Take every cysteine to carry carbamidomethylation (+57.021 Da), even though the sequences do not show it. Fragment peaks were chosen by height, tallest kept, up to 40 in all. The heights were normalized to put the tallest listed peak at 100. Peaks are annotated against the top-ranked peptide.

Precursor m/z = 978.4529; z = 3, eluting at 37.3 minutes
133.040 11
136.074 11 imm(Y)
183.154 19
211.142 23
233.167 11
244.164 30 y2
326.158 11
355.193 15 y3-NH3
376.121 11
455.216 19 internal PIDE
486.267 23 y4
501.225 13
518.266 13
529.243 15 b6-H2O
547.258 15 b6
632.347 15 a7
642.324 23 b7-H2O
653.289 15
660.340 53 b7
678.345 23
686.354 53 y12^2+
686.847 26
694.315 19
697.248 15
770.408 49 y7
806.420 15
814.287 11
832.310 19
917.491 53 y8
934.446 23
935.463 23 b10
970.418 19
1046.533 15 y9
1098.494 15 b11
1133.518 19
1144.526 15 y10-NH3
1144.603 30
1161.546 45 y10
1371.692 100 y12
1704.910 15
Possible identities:
1. TAGGPYISTSYDYDAPIDEFGNLNQPK (prob. 90%)
Modified residues: none | Formula: C131H189N31O46 | Calculated monoisotopic mass: 2932.3403 Da | Error: -1.2 ppm | Matched intensity: 62% | Bond coverage: 11 of 26 | Protein: Beta-galactosidase (CEY00_Acc12936, A0A2R6QUL1) | Location: 299-325 | Taxon: Actinidia chinensis

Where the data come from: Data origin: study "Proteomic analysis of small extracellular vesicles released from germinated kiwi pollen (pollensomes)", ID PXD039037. Organism: Actinidia chinensis. EVs pelleted by ultracentrifugation (100000 g) from germination medium, lysed in RIPA, S-trap trypsin digestion, RP-HPLC (C18 microflow) on TripleTOF 6600+, data-dependent acquisition (Top 30). Experimental condition: material: extracellular vesicles from pollen; treatment: germinated pollen; medium: germination medium (10% sucrose, boric acid, calcium nitrate). Cleaved with trypsin. Mass spectrometer: TripleTOF 6600.